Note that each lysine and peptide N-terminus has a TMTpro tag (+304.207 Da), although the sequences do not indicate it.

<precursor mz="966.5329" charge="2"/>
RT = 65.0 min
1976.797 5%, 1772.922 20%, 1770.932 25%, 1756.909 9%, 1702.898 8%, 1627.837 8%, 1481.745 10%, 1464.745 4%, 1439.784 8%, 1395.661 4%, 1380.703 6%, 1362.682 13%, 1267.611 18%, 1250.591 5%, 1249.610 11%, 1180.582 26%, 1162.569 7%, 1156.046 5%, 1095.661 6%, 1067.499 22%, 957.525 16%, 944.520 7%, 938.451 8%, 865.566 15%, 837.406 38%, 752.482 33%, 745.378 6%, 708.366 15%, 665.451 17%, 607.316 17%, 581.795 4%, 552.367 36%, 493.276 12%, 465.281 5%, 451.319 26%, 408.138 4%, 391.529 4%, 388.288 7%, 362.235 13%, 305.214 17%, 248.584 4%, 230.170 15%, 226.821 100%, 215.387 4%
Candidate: GMNTEETLSLTK
Estimated confidence: 0.99
Molecular formula: C70[13C]14H144N16[15N]4O28S; Calculated monoisotopic mass: 1931.0531 Da; Error: -0.9 ppm; Explained intensity: 61%; Bonds covered: 10 of 11; From protein: thymidine phosphorylase (pdp, Q6MGR7); Protein positions: 51-62; Organism: Bdellovibrio bacteriovorus; Residues whose order the peaks leave open: E6-T7
Peak labels:
- 305.214: tag ion
- 362.235: b1
- 451.319: y1
- 465.281: a2
- 493.276: b2
- 552.367: y2
- 607.316: b3
- 665.451: y3
- 708.366: b4
- 752.482: y4
- 837.406: b5
- 865.566: y5
- 957.525: precursor-H2O²⁺
- 1067.499: b7
- 1095.661: y7
- 1162.569: b8-H2O
- 1180.582: b8
- 1249.610: b9-H2O
- 1250.591: b9-NH3
- 1267.611: b9
- 1362.682: b10-H2O
- 1380.703: b10
- 1439.784: y10
- 1481.745: b11

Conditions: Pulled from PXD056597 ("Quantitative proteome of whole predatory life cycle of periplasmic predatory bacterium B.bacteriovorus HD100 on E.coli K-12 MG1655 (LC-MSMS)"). Species of origin: Bdellovibrio bacteriovorus HD100. The peptides result from digestion with trypsin. Instrument: Orbitrap Fusion Lumos.